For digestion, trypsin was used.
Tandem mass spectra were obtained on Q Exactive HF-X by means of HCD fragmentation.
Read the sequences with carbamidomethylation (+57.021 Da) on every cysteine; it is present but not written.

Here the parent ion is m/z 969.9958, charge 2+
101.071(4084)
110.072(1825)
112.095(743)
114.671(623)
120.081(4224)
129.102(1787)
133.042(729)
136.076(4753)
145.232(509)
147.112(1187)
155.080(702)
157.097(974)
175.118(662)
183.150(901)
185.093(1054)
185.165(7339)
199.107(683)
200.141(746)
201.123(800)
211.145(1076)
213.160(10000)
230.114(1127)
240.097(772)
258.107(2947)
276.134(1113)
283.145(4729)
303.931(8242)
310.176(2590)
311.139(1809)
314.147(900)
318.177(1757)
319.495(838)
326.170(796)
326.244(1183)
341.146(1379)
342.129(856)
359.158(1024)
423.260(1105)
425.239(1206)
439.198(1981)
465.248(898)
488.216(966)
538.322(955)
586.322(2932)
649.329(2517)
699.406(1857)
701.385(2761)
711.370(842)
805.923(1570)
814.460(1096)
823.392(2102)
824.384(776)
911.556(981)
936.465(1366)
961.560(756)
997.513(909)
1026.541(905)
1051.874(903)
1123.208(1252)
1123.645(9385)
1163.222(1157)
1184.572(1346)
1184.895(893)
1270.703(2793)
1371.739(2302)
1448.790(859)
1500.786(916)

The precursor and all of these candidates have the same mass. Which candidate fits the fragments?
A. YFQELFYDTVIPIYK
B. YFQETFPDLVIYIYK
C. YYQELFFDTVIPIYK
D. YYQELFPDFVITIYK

B, which is YFQETFPDLVIYIYK.

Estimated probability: 0.99
Fragment annotation:
- y1, 147.112
- y2, 310.176
- y3, 423.260
- y4, 586.322
- y5, 699.406
- y7, 911.556
- y9, 1123.645
- y10, 1270.703
- y11, 1371.739
- y12, 1500.786
- b2, 311.139
- b3, 439.198
- y1-H2O, 129.102
- y13-H2O 2+, 805.923
- a2, 283.145
- int(PDL), 326.170
- int(LVI), 326.244
- int(QET-H2O), 341.146
- int(QET), 359.158
- int(PDLV), 425.239
- int(PDLVI), 538.322
- int(PDLVIY), 701.385
- Q immonium, 101.071
- F immonium, 120.081
- Y immonium, 136.076